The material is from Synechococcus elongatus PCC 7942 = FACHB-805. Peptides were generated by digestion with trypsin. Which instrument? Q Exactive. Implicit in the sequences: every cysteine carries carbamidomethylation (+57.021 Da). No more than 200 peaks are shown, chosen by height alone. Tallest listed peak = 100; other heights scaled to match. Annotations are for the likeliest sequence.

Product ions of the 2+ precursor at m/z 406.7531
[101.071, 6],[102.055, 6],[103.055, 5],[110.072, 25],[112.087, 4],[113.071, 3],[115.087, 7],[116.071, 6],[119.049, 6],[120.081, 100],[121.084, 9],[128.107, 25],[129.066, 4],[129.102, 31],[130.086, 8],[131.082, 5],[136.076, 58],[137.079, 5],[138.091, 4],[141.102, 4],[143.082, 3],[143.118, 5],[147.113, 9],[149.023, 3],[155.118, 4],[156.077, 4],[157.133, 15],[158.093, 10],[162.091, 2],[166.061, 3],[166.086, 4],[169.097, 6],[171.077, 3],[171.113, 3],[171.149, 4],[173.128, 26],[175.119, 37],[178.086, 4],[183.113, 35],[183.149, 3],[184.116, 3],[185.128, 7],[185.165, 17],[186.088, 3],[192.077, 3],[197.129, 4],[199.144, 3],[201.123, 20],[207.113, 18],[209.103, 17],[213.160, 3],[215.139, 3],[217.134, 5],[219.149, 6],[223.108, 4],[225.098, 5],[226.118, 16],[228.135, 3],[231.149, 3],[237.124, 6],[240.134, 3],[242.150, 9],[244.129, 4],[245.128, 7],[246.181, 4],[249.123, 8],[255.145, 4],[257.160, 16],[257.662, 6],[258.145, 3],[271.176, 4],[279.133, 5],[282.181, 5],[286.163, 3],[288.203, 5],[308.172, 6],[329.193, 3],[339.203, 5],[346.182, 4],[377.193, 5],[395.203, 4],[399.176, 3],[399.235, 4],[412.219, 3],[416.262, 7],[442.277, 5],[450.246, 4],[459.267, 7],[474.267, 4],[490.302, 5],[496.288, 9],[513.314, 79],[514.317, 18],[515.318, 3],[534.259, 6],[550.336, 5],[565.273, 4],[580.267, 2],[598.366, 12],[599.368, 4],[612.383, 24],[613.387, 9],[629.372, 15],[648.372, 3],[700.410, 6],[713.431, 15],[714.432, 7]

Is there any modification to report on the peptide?
Negative.

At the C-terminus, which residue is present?
R, arginine.

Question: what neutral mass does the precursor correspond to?
M = (m/z − 1.00728) × 2 = 811.492 Da.

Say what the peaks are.
101.07,immonium Q
112.09,immonium R-NH3
158.09,y1-NH3
173.13,a2
175.12,y1
183.11,b2-H2O
184.12,b2-H2O M+1
201.12,b2
257.16,y4^2+
257.66,y4^2+ M+1
271.18,y2-NH3
282.18,b3-H2O
288.20,y2
339.20,int PQL
399.24,y3-NH3
416.26,y3
496.29,y4-NH3
513.31,y4
514.32,y4 M+1
515.32,y4 M+2
612.38,y5
613.39,y5 M+1
713.43,y6
714.43,y6 M+1

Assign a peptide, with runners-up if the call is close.
VTVPQLR (confident)

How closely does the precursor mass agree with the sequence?
Against the calculated m/z of 406.7531, the error is +0.1 ppm.

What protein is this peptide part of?
UvrABC system protein B (uvrB, Q31QS4), residues 340 to 346.